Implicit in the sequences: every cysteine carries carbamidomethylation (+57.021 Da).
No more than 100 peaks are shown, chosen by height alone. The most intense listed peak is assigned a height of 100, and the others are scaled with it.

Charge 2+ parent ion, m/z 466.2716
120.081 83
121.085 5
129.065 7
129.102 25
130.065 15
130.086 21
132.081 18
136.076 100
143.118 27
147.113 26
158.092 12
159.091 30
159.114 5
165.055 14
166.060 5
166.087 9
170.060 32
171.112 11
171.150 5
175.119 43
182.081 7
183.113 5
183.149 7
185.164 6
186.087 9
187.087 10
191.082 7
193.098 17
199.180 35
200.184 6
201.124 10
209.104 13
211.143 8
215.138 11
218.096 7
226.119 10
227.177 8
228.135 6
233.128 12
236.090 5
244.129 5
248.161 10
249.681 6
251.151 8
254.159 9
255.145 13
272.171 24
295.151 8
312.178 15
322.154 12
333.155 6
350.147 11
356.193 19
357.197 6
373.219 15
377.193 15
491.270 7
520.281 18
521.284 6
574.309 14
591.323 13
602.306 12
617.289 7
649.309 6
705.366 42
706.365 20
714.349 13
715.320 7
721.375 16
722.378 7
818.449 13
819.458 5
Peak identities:
175.119 y1
373.219 y3
520.281 y4
591.323 y5
705.366 y6
818.449 y7
227.177 b2
158.092 y1-NH3
356.193 y3-NH3
199.180 a2
333.155 int NAF
120.081 immonium F
121.085 immonium F iso1
200.184 a2 iso1
357.197 y3-NH3 iso1
521.284 y4 iso1
706.365 y6 iso1
819.458 y7 iso1
First choice: ILNAFPTR
Confidence in the match: 99%
Not ruled out: none close
Bond coverage: 6 of 7
Protein: Membrane protein (PMI3530, B4EWC3)
Location: 16-23
Order not shown by the fragments: P6-T7

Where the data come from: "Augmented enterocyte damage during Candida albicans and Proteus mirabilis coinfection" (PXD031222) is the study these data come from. The study's record names Candida albicans and Proteus mirabilis HI4320. The sample: strain: HI4320; medium: KBM cell culture medium; treatment: none (unconditioned medium); time: 5 h. Proteins were subjected to digestion with trypsin. For these measurements the instrument was Q Exactive HF.